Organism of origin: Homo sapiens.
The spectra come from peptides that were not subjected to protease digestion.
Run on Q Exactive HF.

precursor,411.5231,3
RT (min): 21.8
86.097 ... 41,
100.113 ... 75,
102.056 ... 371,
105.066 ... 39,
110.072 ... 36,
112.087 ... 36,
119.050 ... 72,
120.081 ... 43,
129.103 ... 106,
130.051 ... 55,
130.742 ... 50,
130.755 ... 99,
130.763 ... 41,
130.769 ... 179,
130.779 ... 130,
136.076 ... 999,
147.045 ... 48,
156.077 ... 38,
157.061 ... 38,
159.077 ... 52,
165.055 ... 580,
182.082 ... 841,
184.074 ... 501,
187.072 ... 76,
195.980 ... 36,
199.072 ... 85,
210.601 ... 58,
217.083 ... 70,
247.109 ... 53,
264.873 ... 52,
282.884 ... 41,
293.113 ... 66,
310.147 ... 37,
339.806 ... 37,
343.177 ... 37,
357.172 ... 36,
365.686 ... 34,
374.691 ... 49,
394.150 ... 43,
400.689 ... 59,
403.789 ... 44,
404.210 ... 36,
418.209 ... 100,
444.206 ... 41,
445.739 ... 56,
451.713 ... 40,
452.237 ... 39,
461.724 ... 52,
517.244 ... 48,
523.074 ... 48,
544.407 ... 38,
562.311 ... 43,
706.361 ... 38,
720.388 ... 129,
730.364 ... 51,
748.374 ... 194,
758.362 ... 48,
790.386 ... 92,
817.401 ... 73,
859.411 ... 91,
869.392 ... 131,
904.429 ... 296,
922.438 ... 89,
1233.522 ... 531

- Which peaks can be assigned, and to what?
    182.082 y1
  562.311 b4
  748.374 b6
  374.691 b6++
  418.209 b7++
  922.438 b8
  461.724 b8++
  293.113 y2-H2O
  730.364 b6-H2O
  365.686 b6-H2O++
  817.401 b7-H2O
  904.429 b8-H2O
  517.244 b9-H2O++
  102.056 immonium E
  112.087 immonium R-NH3
  136.076 immonium Y

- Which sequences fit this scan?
  RKYNGESSEY (prob. 0.99)

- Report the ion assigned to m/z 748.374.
  What appears at m/z 748.374 is b6, namely the first 6 residues (RKYNGE), charge 1+.